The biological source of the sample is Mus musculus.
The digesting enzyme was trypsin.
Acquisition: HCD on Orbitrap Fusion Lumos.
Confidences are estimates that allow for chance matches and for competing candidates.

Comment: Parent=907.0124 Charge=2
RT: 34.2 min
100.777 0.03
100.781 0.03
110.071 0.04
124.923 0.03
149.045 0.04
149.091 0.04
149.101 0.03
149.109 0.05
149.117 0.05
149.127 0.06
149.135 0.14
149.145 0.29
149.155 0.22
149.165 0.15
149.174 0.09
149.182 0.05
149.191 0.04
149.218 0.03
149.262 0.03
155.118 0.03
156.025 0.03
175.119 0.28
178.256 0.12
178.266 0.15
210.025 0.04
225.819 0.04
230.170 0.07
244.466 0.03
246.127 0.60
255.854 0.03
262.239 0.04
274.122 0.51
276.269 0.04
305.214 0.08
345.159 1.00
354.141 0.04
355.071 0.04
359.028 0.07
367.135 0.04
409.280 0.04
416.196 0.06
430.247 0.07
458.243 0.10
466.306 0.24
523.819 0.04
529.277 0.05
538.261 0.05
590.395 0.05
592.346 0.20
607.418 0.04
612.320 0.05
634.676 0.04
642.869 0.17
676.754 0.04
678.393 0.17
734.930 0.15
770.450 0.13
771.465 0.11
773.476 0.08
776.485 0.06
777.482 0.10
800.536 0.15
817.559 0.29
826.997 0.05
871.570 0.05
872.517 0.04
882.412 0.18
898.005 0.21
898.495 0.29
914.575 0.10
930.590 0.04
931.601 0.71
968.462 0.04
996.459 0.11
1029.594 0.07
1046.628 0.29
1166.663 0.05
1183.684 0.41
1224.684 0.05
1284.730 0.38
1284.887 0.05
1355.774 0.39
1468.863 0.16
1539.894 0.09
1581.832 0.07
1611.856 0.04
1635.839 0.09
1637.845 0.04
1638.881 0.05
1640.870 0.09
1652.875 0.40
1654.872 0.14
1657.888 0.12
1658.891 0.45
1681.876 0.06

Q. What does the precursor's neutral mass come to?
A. Taking the proton mass 1.00728 off the m/z and then multiplying by 2 gives 1812.010 Da.

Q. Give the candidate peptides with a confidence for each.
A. C[Carbamidomethyl]LALATHDNPLK[TMTpro]R (prob. 99%)

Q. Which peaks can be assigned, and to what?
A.
- 110.071: Imm-H
- 175.119: y1
- 246.127: a2
- 274.122: b2
- 305.214: tag ion
- 345.159: b3
- 354.141: THD internal
- 367.135: HDN internal
- 430.247: a4
- 458.243: b4
- 523.819: y6(2+)
- 529.277: b5
- 538.261: b10-18(2+)
- 590.395: y2-17
- 592.346: y7(2+)
- 607.418: y2
- 612.320: b6-18
- 642.869: y8(2+)
- 678.393: y9(2+)
- 734.930: y10(2+)
- 770.450: y11(2+)
- 800.536: y4-17
- 817.559: y4
- 826.997: y12(2+)
- 882.412: b8
- 898.005: p-18(2+)
- 898.495: p-17(2+)
- 914.575: y5-17
- 931.601: y5
- 968.462: a9
- 996.459: b9
- 1029.594: y6-17
- 1046.628: y6
- 1166.663: y7-17
- 1183.684: y7
- 1284.730: y8
- 1355.774: y9
- 1468.863: y10
- 1539.894: y11
- 1638.881: b12

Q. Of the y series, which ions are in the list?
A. y1, y2, y4, y5, y6, y7, y8, y9, y10, y11 and y12.

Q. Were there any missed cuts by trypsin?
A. Number missed: 1, directly after K12.

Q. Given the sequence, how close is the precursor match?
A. The expected m/z is 907.0073, making the error +5.6 ppm.

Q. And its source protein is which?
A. Sarcoplasmic/endoplasmic reticulum calcium ATPase 2 (Atp2a2, O55143), residues 560 to 572.